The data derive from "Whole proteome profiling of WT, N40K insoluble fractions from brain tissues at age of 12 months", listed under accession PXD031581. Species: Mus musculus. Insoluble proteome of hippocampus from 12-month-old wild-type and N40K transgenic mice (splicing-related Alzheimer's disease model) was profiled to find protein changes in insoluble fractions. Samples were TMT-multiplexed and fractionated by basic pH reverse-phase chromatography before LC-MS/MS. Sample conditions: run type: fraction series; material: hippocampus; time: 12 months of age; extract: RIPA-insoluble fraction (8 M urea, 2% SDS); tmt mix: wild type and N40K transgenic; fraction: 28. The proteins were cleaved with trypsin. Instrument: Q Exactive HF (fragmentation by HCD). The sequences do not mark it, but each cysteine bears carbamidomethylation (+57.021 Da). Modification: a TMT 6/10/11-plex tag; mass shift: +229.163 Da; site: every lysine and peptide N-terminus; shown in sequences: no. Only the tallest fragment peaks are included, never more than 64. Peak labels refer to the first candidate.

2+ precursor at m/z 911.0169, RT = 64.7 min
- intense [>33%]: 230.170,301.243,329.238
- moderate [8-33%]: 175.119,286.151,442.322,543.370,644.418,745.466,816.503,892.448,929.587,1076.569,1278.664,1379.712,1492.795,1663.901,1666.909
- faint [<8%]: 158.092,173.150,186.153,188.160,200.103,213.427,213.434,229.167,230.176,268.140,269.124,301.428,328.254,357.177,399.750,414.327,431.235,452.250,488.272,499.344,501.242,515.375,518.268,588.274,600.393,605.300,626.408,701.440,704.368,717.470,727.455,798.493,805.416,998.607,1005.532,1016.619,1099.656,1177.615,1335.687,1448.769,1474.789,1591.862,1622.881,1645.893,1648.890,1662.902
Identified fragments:
175.119 → y1 +R
431.235 → y4 +GAQ
518.268 → y5 +S
605.300 → y6 +S
704.368 → y7 +V
805.416 → y8 +T
892.448 → y9 +S
1005.532 → y10 +L
1076.569 → y11 +A
1177.615 → y12 +T
1278.664 → y13 +T
1379.712 → y14 +T
1492.795 → y15 +L
329.238 → b1 +V
442.322 → b2 +L
543.370 → b3 +T
644.418 → b4 +T
745.466 → b5 +T
816.503 → b6 +A
929.587 → b7 +L
1016.619 → b8 +S
158.092 → y1-NH3
286.151 → y2-NH3
501.242 → y5-NH3
588.274 → y6-NH3
1474.789 → y15-H2O
626.408 → b4-H2O
727.455 → b5-H2O
798.493 → b6-H2O
998.607 → b8-H2O
1099.656 → b9-H2O
301.243 → a1
414.327 → a2
515.375 → a3
717.470 → a5
200.103 → int. AQ
230.170 → tag ion
Candidates, best first: {"VLTTTALSTVSSGAQR": 0.99}
Molecular formula: C74[13C]4H138N21[15N]O27
Precursor error: -0.8 ppm
Backbone bonds with an ion: 13 of 15
Protein match: CLIP-associating protein 2 (Clasp2, Q8BRT1)
Protein positions: 473-488
Taxon: Mus musculus